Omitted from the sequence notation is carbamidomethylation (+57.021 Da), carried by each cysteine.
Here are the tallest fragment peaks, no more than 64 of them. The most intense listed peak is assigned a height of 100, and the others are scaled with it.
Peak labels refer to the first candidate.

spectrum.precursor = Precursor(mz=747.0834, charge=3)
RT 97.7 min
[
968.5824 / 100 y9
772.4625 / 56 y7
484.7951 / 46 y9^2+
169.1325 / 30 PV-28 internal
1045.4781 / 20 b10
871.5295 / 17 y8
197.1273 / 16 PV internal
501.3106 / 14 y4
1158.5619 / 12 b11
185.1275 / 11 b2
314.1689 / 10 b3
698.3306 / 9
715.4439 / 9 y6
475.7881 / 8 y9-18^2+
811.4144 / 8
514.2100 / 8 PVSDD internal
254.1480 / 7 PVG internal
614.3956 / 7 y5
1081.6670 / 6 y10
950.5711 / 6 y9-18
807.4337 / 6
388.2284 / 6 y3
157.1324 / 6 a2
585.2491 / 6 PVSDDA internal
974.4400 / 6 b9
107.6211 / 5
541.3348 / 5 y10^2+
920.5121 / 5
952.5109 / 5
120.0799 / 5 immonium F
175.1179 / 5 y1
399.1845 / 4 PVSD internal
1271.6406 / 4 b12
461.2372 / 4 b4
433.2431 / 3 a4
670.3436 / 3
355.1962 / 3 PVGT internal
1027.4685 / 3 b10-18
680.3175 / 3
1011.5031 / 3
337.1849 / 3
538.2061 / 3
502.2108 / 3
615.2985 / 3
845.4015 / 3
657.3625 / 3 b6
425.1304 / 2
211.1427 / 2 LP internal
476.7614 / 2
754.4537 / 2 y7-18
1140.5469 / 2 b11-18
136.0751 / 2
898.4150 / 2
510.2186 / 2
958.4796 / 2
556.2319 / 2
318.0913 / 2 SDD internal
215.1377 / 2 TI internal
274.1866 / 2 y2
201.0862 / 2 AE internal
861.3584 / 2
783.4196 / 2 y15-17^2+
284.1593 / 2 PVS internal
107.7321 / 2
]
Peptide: LAEFPVSDDALLPVGTILNVR (confidence 99%)
PTMs: none
Chemical formula: C102H167N25O31
Monoisotopic mass: 2238.2260 Da
Mass error: +1.1 ppm
Intensity explained: 85%
Cleavages seen: 16 of 20
Organism: Marchantia polymorpha
Precursor neutral mass: 2238.228 Da
Order taken from the database: L1-A2, P5-V6, S7-D9

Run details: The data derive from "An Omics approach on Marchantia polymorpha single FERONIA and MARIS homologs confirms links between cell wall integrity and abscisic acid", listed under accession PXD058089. Organism(s): Marchantia polymorpha. Experimental condition: run type: fraction series; material: thallus with rhizoids; pooled conditions: Tak-1, Tak-2, Mpfer-1, Mpmri-1; extract: strong cation exchange fractionation; fraction: SCX fraction 8. The digest was prepared with trypsin. Spectra from Q Exactive Plus, fragmentation method HCD.